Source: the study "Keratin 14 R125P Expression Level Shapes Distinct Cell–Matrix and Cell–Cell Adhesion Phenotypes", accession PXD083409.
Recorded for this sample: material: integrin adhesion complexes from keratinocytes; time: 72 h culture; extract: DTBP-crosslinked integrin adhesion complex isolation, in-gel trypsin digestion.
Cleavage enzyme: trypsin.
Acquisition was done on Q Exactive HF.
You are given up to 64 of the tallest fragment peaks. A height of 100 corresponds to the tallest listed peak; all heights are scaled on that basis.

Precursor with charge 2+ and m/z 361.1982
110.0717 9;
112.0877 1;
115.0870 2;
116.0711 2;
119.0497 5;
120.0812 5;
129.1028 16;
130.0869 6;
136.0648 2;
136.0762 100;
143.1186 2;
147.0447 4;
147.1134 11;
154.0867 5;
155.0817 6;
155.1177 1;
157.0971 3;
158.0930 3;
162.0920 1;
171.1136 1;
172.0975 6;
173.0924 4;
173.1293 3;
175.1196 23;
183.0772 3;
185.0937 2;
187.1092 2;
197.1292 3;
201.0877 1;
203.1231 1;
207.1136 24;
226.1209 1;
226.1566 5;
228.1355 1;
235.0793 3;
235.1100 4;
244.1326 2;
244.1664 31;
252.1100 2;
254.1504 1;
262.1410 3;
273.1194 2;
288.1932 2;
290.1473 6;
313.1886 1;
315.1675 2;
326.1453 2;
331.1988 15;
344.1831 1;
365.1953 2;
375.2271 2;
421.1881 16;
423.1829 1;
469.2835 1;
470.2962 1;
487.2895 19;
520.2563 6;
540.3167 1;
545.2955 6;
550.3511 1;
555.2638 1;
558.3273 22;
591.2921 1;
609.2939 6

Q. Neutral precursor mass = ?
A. Result 720.382 Da; calc: (m/z − 1.00728) × 2.

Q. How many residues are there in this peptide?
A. Residue count: 7.

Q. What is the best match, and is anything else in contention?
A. YAGVSPK
Match confidence: almost certain, 99%

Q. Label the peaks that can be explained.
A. 129.1028 -> y1-H2O | 130.0869 -> y1-NH3 | 136.0762 -> immonium Y | 147.1134 -> y1 | 157.0971 -> int(GV) | 185.0937 -> int(SP) | 187.1092 -> int(VS) | 207.1136 -> a2 | 226.1209 -> int(GVS-H2O) | 226.1566 -> y2-H2O | 228.1355 -> int(AGV) | 235.1100 -> b2 | 244.1326 -> int(GVS) | 244.1664 -> y2 | 313.1886 -> y3-H2O | 315.1675 -> int(AGVS) | 331.1988 -> y3 | 469.2835 -> y5-H2O | 487.2895 -> y5 | 540.3167 -> y6-H2O | 558.3273 -> y6

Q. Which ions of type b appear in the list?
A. b2.

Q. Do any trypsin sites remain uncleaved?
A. No.

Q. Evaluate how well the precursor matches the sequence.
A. The calculated m/z comes out at 361.1976, for an error of +1.7 ppm.